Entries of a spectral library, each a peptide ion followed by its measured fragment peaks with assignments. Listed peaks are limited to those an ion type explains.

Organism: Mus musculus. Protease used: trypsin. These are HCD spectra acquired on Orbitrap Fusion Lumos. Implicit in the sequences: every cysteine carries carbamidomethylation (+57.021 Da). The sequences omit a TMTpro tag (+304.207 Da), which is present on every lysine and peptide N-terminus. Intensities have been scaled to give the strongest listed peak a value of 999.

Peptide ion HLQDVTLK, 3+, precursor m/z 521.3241
101.071; 70 (imm(Q))
110.071; 51 (imm(H))
221.640; 99 (b1++)
242.150; 26 (internal-LQ)
244.093; 83 (internal-QD)
278.183; 76 (b2++)
305.215; 82 (tag ion)
342.212; 254 (b3++)
357.177; 45 (internal-LQD)
390.720; 23 (b4-H2O++)
391.212; 105 (b4-NH3++)
399.725; 999 (b4++)
414.279; 118 (a1)
442.274; 595 (b1)
449.259; 67 (b5++)
451.320; 561 (y1)
490.779; 124 (b6-H2O++)
527.364; 37 (a2)
555.358; 293 (b2)
564.405; 315 (y2)
665.453; 396 (y3)
683.418; 32 (b3)
764.521; 76 (y4)
798.445; 100 (b4)
879.548; 75 (y5)
Chance of being right: 99%

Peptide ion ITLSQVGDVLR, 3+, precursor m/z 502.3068
101.071; 86 (imm(Q))
158.093; 50 (y1-NH3)
175.119; 254 (y1)
198.087; 35 (internal-SQ-H2O)
216.098; 153 (internal-SQ)
271.177; 97 (y2-NH3)
272.125; 117 (internal-VGD)
288.203; 62 (y2)
305.215; 97 (tag ion)
370.245; 25 (y3-NH3)
384.722; 42 (y7-H2O++)
387.272; 416 (y3)
390.304; 91 (a1)
418.299; 500 (b1)
491.352; 25 (a2)
519.347; 894 (b2)
542.297; 28 (y5-NH3)
559.321; 999 (y5)
604.438; 79 (a3)
614.420; 97 (b3-H2O)
632.431; 409 (b3)
658.389; 530 (y6)
701.453; 213 (b4-H2O)
719.465; 132 (b4)
768.438; 27 (y7-H2O)
769.422; 162 (y7-NH3)
786.447; 110 (y7)
829.512; 94 (b5-H2O)
847.523; 156 (b5)
856.456; 48 (y8-NH3)
873.480; 122 (y8)
Chance of being right: 99%

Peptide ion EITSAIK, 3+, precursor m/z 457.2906
159.077; 21 (internal-SA)
305.215; 79 (tag ion)
406.262; 46 (a1)
434.258; 621 (b1)
434.291; 26 (y1-NH3)
451.291; 30 (parent-H2O+++)
451.320; 999 (y1)
519.346; 50 (a2)
547.342; 336 (b2)
564.405; 260 (y2)
630.378; 126 (b3-H2O)
635.442; 55 (y3)
648.392; 125 (b3)
717.411; 275 (b4-H2O)
722.474; 52 (y4)
735.422; 183 (b4)
778.463; 50 (a5)
788.444; 70 (b5-H2O)
806.460; 104 (b5)
Chance of being right: 98%